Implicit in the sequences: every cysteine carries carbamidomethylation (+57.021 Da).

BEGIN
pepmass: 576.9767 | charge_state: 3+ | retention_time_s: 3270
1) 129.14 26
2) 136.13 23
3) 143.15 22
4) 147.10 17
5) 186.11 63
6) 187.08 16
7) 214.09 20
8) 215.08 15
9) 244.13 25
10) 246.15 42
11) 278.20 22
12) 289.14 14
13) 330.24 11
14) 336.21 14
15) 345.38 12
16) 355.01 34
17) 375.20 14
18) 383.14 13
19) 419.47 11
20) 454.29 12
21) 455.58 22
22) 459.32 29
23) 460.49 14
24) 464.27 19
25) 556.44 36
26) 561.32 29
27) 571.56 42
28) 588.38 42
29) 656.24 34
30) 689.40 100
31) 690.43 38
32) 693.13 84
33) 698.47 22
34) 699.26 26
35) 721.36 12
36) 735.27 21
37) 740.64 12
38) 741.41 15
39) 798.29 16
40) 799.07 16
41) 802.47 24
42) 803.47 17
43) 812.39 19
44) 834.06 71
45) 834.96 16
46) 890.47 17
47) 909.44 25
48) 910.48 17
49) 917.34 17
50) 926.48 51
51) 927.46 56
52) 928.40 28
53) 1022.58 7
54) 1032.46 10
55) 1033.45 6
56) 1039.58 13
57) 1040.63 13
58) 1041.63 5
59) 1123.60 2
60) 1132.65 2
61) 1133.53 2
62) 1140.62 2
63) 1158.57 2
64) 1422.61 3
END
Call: ELRAQVDDLTEAVAAK
How sure: 99%
Lower-ranked matches: none found
Mods: none; Elemental formula: C73H125N21O27; Theoretical neutral mass: 1727.9054 Da; Share of listed intensity explained: 38%; Bond coverage: 8 of 15; Protein match: Golgin subfamily A member 5 (Golga5, Q9QYE6); Species: Mus musculus; Residues the ladder does not order: E1-V6, A12-V13
Peak annotations:
- 129.14: y1-H2O
- 147.10: y1
- 289.14: y3
- 345.38: y7++
- 459.32: y5
- 464.27: b8++
- 571.56: b10++
- 588.38: y6
- 689.40: y7
- 690.43: y7 isotope
- 721.36: b13++
- 802.47: y8
- 812.39: b7
- 909.44: b8-H2O
- 910.48: b8-H2O isotope
- 927.46: b8
- 928.40: b8 isotope
- 1022.58: b9-H2O
- 1032.46: y10
- 1033.45: y10 isotope
- 1040.63: b9
- 1041.63: b9 isotope
- 1123.60: b10-H2O
- 1422.61: b13-H2O

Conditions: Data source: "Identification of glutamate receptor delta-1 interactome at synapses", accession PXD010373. This sample is of Mus musculus origin. The sample: strain: Swiss; material: brain synaptic membrane fraction; time: postnatal day 15; extract: immunoprecipitation, on-bead tryptic digest. Proteins were cut into peptides with trypsin. Note that the data were acquired on Orbitrap Fusion Lumos with HCD fragmentation. Low-resolution MS/MS; allow 0.5 m/z on fragment masses.